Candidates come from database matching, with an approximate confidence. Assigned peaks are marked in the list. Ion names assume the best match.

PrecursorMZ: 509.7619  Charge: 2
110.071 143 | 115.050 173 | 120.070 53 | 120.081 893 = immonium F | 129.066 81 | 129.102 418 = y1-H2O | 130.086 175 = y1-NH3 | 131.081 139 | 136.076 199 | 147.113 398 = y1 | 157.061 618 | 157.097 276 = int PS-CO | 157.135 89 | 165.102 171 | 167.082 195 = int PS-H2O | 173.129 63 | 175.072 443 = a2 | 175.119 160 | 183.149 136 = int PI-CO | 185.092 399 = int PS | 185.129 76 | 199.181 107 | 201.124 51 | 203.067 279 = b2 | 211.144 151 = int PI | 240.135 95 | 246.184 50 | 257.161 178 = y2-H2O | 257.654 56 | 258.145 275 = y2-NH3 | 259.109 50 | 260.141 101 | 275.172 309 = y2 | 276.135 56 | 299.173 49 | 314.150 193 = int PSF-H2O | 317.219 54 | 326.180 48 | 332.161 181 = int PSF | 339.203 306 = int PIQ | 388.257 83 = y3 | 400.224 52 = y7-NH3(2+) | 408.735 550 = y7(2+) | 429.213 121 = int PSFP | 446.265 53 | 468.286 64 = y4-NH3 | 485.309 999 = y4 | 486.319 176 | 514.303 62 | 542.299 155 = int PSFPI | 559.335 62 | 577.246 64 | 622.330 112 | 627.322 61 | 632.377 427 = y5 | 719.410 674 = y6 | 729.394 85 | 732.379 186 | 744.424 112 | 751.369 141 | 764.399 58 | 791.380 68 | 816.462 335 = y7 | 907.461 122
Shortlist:
1) SDPSFPIQK (99%)
Modifications: none | Calculated mass: 1017.5131 Da | Precursor mass error: -3.8 ppm | Precursor neutral mass: 1017.509 Da | Residues the ladder does not order: S1-D2

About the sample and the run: For digestion, trypsin was used. Fragmentation by HCD.